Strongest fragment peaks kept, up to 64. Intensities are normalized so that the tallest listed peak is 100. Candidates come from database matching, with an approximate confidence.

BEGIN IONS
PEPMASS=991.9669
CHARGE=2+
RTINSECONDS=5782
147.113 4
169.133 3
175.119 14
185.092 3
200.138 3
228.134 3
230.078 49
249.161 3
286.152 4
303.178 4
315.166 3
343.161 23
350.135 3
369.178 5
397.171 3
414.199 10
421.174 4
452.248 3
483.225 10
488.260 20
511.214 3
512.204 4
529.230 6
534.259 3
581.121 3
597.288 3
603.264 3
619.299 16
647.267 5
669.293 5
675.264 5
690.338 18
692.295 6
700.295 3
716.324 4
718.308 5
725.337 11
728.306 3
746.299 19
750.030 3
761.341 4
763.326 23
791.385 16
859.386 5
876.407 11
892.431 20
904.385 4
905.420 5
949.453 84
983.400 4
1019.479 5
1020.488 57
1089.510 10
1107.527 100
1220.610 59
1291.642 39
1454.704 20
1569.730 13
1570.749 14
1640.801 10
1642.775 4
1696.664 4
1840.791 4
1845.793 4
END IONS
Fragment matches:
| m/z | ion |
|---|---|
| 175.119 | y1+ +R |
| 303.178 | y2+ +Q |
| 488.260 | y4+ +NA |
| 619.299 | y5+ +M |
| 690.338 | y6+ +A |
| 791.385 | y7+ +T |
| 892.431 | y8+ +T |
| 949.453 | y9+ +G |
| 1020.488 | y10+ +A |
| 1107.527 | y11+ +S |
| 1220.610 | y12+ +L |
| 1291.642 | y13+ +A |
| 1454.704 | y14+ +Y |
| 1569.730 | y15+ +D |
| 230.078 | b2+ +NN(+0.98) |
| 343.161 | b3+ +I |
| 414.199 | b4+ +A |
| 529.230 | b5+ +D |
| 692.295 | b6+ +Y |
| 763.326 | b7+ +A |
| 876.407 | b8+ +L |
| 286.152 | y2-NH3+ |
| 1089.510 | y11-H2O+ |
| 397.171 | b4-NH3+ |
| 511.214 | b5-H2O+ |
| 512.204 | b5-NH3+ |
| 675.264 | b6-NH3+ |
| 746.299 | b7-NH3+ |
| 859.386 | b8-NH3+ |
| 315.166 | a3+ |
| 350.135 | internal ADY |
| 421.174 | internal ADYA |
Putative IDs:
* NN(+0.98)IADYALSAGTTAMNAQR, probability 95%
Mods: deamidation on N2
Precursor mass error: +1.5 ppm
Bonds covered: 16 of 18
Taxon: Homo sapiens
Precursor neutral mass: 1981.919 Da
Residues whose order the peaks leave open: N1-N2, N16-A17

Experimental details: The biological material was derived from Homo sapiens. The sample: treatment: SP1 motif DNA; method: label-free; digestion: trypsin and LysC. The protease here was trypsin. Fragmented by HCD.